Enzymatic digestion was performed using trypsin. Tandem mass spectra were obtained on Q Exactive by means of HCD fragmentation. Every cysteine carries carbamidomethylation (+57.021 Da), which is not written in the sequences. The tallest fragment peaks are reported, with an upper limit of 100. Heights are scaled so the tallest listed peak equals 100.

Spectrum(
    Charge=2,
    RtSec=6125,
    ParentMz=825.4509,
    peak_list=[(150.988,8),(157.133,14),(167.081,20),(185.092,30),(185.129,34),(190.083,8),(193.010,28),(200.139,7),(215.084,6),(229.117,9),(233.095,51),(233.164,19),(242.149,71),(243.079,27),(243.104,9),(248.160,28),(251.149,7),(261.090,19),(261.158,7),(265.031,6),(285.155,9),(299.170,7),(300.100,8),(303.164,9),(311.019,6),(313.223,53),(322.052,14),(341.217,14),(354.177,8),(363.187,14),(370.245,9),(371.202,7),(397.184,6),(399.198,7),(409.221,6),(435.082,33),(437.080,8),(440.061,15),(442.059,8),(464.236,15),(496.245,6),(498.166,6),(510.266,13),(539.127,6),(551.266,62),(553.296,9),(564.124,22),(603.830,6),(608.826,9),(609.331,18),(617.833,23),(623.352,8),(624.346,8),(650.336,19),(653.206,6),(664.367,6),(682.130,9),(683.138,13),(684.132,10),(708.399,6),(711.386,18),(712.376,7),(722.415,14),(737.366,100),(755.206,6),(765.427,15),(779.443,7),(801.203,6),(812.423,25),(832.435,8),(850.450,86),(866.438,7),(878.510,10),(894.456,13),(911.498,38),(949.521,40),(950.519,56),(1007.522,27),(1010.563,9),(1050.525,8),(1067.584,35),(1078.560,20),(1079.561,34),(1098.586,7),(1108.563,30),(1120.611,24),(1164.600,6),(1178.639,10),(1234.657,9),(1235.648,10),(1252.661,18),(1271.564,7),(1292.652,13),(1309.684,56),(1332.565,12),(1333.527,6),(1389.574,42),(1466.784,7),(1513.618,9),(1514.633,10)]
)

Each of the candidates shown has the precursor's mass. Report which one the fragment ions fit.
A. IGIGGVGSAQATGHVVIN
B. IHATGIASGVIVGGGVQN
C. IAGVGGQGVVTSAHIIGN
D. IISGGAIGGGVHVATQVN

Candidate C. Matches among the b and y ions: 4 for A, 2 for B, 15 for C and 1 for D.

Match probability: 0.99
Ions assigned:
- 157.133: a2
- 185.129: b2
- 190.083: y2
- 242.149: b3
- 285.155: y3-18
- 303.164: y3
- 313.223: a4
- 341.217: b4
- 397.184: internal-TSAH
- 409.221: internal-SAHI
- 608.826: b14-18^2
- 617.833: b14^2
- 624.346: y6
- 711.386: y7
- 812.423: y8
- 894.456: y9-17
- 911.498: y9
- 1010.563: y10
- 1067.584: y11
- 1234.657: b14
- 1235.648: y13-17
- 1252.661: y13
- 1292.652: y14-17
- 1309.684: y14